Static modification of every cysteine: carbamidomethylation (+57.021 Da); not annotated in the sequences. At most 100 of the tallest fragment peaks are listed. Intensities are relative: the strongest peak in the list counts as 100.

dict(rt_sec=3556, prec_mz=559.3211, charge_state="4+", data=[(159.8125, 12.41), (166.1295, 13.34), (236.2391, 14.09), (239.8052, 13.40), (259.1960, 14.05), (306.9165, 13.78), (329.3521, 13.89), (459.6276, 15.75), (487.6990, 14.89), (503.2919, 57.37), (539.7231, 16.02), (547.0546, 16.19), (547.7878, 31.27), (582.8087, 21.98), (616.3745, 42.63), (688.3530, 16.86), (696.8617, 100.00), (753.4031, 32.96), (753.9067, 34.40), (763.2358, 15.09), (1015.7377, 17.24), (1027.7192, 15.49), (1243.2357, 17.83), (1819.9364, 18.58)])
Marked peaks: 503.2919 y(4); 616.3745 y(5); 582.8087 b(11)^2; 696.8617 b(13)^2; 753.4031 b(14)^2; 688.3530 b(13)-17^2; 753.9067 b(14)^2 iso1
Potential peptides: {"RVLSGLDSHQAIDLLISQLR": "90%"}
Monoisotopic mass: 2233.2543 Da | Precursor mass error: +0.5 ppm | Measured neutral mass: 2233.255 Da | Residues the ladder does not order: R1-A11, I12-D13, S17-R20

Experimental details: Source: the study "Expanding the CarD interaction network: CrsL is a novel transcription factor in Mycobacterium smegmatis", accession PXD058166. The sample analysed here came from Mycolicibacterium smegmatis. Sample conditions: material: cells; genotype: CarD-FLAG; treatment: anhydrotetracycline induction; dose: 1 ng/mL anhydrotetracycline; time: stationary phase (24 h); medium: Middlebrook 7H9 with 0.2% glycerol and 0.05% Tween 80; extract: anti-FLAG immunoprecipitation eluate. The digestion used trypsin. How were the spectra acquired? On Orbitrap Fusion Lumos, using HCD.